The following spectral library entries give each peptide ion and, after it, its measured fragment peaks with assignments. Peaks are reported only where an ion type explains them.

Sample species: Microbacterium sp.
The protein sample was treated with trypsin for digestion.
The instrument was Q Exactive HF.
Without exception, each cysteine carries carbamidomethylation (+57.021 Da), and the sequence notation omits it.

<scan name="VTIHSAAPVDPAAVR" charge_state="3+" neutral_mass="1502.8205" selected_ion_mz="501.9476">
<Mz>110.072 141.102 169.097 169.133 173.129 175.118 197.128 201.122 212.102 225.098 230.113 240.133 257.160 284.124 312.155 328.198 339.203 345.224 367.171 389.214 416.260 423.272 451.265 496.289 513.314 538.298 591.326 609.335 628.339 652.377 662.366 680.372 727.407 991.520</Mz>
<intensity>9 8 7 17 2 18 6 2 8 2 2 5 19 2 24 2 2 18 5 2 31 3 7 2 100 6 10 11 27 4 9 48 3 2</intensity>
<ann>"Imm-H" "internal AP-CO" "internal AP" "internal PV-CO" "a2" "y1" "internal PV" "b2" "internal SAA-H2O" "internal HS" "internal SAA" "internal AAP" "y5²⁺" "internal DPA" "internal PVD" "y3-NH3" "internal AAPV" "y3" "internal HSAA" "b8²⁺" "y4" "a4" "b4" "y5-NH3" "y5" "b5" "b6-H2O" "b6" "y6" "a7" "b7-H2O" "b7" "y7" "b10"</ann>
</scan>
Match probability: 0.99

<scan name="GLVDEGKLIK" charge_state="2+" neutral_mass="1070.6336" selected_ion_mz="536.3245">
<Mz>84.081 86.097 129.102 130.086 143.118 147.113 171.112 186.124 187.107 215.102 260.196 451.271 558.398 687.441 802.466 812.452 901.539</Mz>
<intensity>7 40 18 18 100 27 52 5 4 10 4 5 14 22 59 6 32</intensity>
<ann>"Imm-K-NH3" "Imm-L/I" "y1-H2O" "y1-NH3" "a2" "y1" "b2" "internal GK" "internal VD-CO" "internal VD" "y2" "y8²⁺" "y5" "y6" "y7" "b8" "y8"</ann>
</scan>
Match probability: 0.99

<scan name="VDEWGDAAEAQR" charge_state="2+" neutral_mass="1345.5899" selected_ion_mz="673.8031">
<Mz>159.092 187.108 215.103 245.077 344.146 374.213 503.257 645.327 760.361 817.378 1003.457</Mz>
<intensity>41 14 48 20 38 12 14 41 13 100 43</intensity>
<ann>"Imm-W" "a2" "b2" "internal DE" "b3" "y3" "y4" "y6" "y7" "y8" "y9"</ann>
</scan>
Match probability: 0.99

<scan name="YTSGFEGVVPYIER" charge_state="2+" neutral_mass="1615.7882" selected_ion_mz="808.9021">
<Mz>120.081 136.076 175.119 237.123 247.108 265.120 334.138 677.361 776.433 932.521 1061.553 1208.630 1265.659 1352.685</Mz>
<intensity>38 40 18 32 14 14 11 100 58 97 50 16 16 37</intensity>
<ann>"Imm-F" "Imm-Y" "y1" "a2" "b2-H2O" "b2" "b3-H2O" "y5" "y6" "y8" "y9" "y10" "y11" "y12"</ann>
</scan>
Match probability: 0.99